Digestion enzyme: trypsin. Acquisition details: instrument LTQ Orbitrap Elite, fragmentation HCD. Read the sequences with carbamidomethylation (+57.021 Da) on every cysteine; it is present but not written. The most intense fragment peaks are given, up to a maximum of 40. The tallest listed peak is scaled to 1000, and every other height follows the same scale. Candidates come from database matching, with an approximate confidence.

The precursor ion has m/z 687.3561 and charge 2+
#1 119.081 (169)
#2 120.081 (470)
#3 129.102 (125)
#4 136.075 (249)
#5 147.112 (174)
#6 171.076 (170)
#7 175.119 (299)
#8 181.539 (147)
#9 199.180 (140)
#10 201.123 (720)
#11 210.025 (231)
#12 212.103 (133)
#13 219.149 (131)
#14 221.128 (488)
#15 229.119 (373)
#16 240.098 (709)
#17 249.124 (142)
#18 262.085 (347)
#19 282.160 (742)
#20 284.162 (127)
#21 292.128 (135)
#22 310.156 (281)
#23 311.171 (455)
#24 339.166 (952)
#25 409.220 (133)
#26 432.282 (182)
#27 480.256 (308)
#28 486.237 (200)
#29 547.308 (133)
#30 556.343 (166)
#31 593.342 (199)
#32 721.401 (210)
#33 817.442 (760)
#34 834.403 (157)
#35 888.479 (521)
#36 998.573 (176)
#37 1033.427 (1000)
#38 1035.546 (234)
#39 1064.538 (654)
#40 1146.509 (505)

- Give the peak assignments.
  120.081 = imm. F | 129.102 = y1-H2O | 147.112 = y1 | 212.103 = a2 | 240.098 = b2 | 311.171 = a3 | 339.166 = b3 | 409.220 = y8^2+ | 432.282 = y4 | 486.237 = b4 | 547.308 = y5 | 817.442 = y8 | 888.479 = y9 | 1035.546 = y10

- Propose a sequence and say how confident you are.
  (pyro)-QQVFAGNVDSVVK - almost certain

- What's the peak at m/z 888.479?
  The peak at m/z 888.479 comes from y9, that is, the last 9 residues (AGNVDSVVK), charge 1+.

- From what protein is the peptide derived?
  Ras GTPase-activating-like protein IQGAP2 (Iqgap2, Q3UQ44), residues 714 to 726.

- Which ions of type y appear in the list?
  y1, y4, y5, y8, y9 and y10.

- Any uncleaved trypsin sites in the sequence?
  No, none.